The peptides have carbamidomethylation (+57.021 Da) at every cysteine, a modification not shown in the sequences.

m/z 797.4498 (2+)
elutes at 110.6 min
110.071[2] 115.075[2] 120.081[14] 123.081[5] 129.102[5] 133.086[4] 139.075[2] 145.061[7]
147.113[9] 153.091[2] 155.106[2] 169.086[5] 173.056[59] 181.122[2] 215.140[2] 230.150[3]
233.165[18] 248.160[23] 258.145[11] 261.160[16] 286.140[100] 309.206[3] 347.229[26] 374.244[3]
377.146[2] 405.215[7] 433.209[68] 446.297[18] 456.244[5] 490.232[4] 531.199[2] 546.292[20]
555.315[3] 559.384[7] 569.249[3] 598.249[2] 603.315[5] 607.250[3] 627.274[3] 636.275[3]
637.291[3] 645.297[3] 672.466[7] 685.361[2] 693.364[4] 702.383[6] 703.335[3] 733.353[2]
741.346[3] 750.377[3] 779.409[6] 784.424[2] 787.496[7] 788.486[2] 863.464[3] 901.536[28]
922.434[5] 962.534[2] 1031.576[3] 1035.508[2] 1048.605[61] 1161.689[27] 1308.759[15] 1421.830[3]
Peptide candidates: {"[Carbamyl]-EIFLFNDLLVVTK": "99%"}
Bonds covered: 12 of 12
Taxon: Homo sapiens
Precursor neutral mass: 1592.885 Da
Stretches of unproven order: none
Peak labels:
110.071[2] [unknown] 115.075[2] [unknown] 120.081[14] [imm F] 123.081[5] [unknown] 129.102[5] [y1-H2O] 133.086[4] [unknown] 139.075[2] [unknown] 145.061[7] [a1]
147.113[9] [y1] 153.091[2] [unknown] 155.106[2] [unknown] 169.086[5] [unknown] 173.056[59] [b1] 181.122[2] [unknown] 215.140[2] [unknown] 230.150[3] [y2-H2O]
233.165[18] [int IF-CO] 248.160[23] [y2] 258.145[11] [a2] 261.160[16] [int IF] 286.140[100] [b2] 309.206[3] [unknown] 347.229[26] [y3] 374.244[3] [int IFL]
377.146[2] [int FND] 405.215[7] [a3] 433.209[68] [b3] 446.297[18] [y4] 456.244[5] [int NDLL] 490.232[4] [int LFND] 531.199[2] [unknown] 546.292[20] [b4]
555.315[3] [unknown] 559.384[7] [y5] 569.249[3] [unknown] 598.249[2] [unknown] 603.315[5] [unknown] 607.250[3] [unknown] 627.274[3] [unknown] 636.275[3] [unknown]
637.291[3] [unknown] 645.297[3] [unknown] 672.466[7] [y6] 685.361[2] [unknown] 693.364[4] [b5] 702.383[6] [unknown] 703.335[3] [unknown] 733.353[2] [unknown]
741.346[3] [unknown] 750.377[3] [unknown] 779.409[6] [unknown] 784.424[2] [unknown] 787.496[7] [y7] 788.486[2] [unknown] 863.464[3] [unknown] 901.536[28] [y8]
922.434[5] [b7] 962.534[2] [unknown] 1031.576[3] [y9-NH3] 1035.508[2] [b8] 1048.605[61] [y9] 1161.689[27] [y10] 1308.759[15] [y11] 1421.830[3] [y12]

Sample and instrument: Sample organism: Homo sapiens. Conditions of this sample: strain: U2OS; extract: His10-SUMO-2 conjugate purification (denaturing). Peptides were produced with trypsin as the protease. Frag. method: HCD.